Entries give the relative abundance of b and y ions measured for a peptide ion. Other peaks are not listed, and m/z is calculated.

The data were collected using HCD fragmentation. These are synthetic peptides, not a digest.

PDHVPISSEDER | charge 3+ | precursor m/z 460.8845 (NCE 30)
175.119 | 10 [y1]
213.087 | 1 [b2]
225.111 | 2 [b4++]
273.637 | 20 [b5++]
304.162 | 44 [y2]
318.135 | 3 [y5++]
330.179 | 5 [b6++]
350.146 | 34 [b3]
361.651 | 1 [y6++]
373.695 | 5 [b7++]
419.188 | 19 [y3]
449.214 | 68 [b4]
466.720 | 7 [y8++]
546.267 | 27 [b5]
548.231 | 19 [y4]
635.263 | 36 [y5]
659.351 | 7 [b6]
722.295 | 100 [y6]
746.383 | 3 [b7]
835.379 | 9 [y7]
932.432 | 5 [y8]

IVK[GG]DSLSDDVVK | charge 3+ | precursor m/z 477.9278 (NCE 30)
147.113 | 22 [y1]
173.128 | 18 [y3++]
213.160 | 18 [b2]
246.181 | 19 [y2]
331.671 | 4 [y6++]
345.250 | 6 [y3]
460.277 | 13 [y4]
544.267 | 6 [b9++]
575.304 | 21 [y5]
610.312 | 26 [y10++]
657.357 | 11 [b5]
659.846 | 10 [y11++]
662.336 | 100 [y6]
770.441 | 3 [b6]
775.420 | 12 [y7]
862.452 | 14 [y8]
977.479 | 18 [y9]

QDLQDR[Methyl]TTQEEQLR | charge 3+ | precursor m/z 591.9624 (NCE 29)
175.119 | 11 [y1]
244.093 | 17 [b2]
288.203 | 6 [y2]
357.177 | 12 [b3]
401.706 | 2 [y6++]
416.262 | 15 [y3]
452.230 | 2 [y7++]
545.304 | 31 [y4]
587.812 | 37 [y9++]
645.326 | 88 [y10++]
674.347 | 53 [y5]
709.355 | 100 [y11++]
765.897 | 99 [y12++]
802.405 | 41 [y6]
823.411 | 61 [y13++]
903.453 | 12 [y7]
1004.501 | 6 [y8]

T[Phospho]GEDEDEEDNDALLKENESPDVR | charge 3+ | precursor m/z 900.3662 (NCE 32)
175.119 | 10 [y1]
274.187 | 100 [y2]
368.085 | 6 [b3]
486.267 | 16 [y4]
537.265 | 15 [y9++]
573.299 | 27 [y5]
593.807 | 10 [y10++]
650.349 | 4 [y11++]
685.867 | 9 [y12++]
702.342 | 13 [y6]
743.381 | 7 [y13++]
800.402 | 18 [y14++]
816.385 | 28 [y7]
857.916 | 32 [y15++]
922.437 | 26 [y16++]
945.427 | 42 [y8]
986.958 | 26 [y17++]
1044.472 | 35 [y18++]
1073.522 | 36 [y9]
1108.993 | 13 [y19++]
1166.507 | 35 [y20++]
1186.606 | 26 [y10]
1259.539 | 14 [y22++]
1299.690 | 7 [y11]
1370.727 | 6 [y12]

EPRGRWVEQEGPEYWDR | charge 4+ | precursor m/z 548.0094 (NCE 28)
175.119 | 15 [y1]
227.103 | 9 [b2]
238.616 | 2 [y3++]
290.146 | 11 [y2]
320.148 | 9 [y4++]
380.197 | 1 [b9+++]
423.211 | 3 [b10+++]
433.196 | 19 [y6++]
441.241 | 4 [b7++]
442.218 | 3 [b11+++]
461.706 | 3 [y7++]
476.225 | 43 [y3]
505.762 | 11 [b8++]
569.791 | 34 [b9++]
634.313 | 24 [b10++]
639.289 | 45 [y4]
662.823 | 100 [b11++]
711.350 | 11 [b12++]
768.331 | 14 [y5]
775.871 | 37 [b13++]
857.403 | 4 [b14++]
865.384 | 8 [y6]
922.405 | 2 [y7]

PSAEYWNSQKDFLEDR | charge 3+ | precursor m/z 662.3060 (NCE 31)
175.119 | 26 [y1]
185.092 | 28 [b2]
256.129 | 11 [b3]
290.146 | 25 [y2]
385.172 | 15 [b4]
419.188 | 13 [y3]
461.735 | 7 [y7++]
532.273 | 13 [y4]
548.235 | 14 [b5]
569.280 | 7 [y9++]
626.302 | 16 [y10++]
653.789 | 4 [b11++]
679.341 | 37 [y5]
719.341 | 30 [y11++]
734.314 | 7 [b6]
794.368 | 51 [y6]
800.873 | 44 [y12++]
848.357 | 5 [b7]
865.394 | 25 [y13++]
900.913 | 57 [y14++]
905.900 | 1 [b15++]
922.463 | 30 [y7]
944.429 | 100 [y15++]
1050.521 | 11 [y8]
1137.553 | 22 [y9]
1251.596 | 24 [y10]
1437.676 | 8 [y11]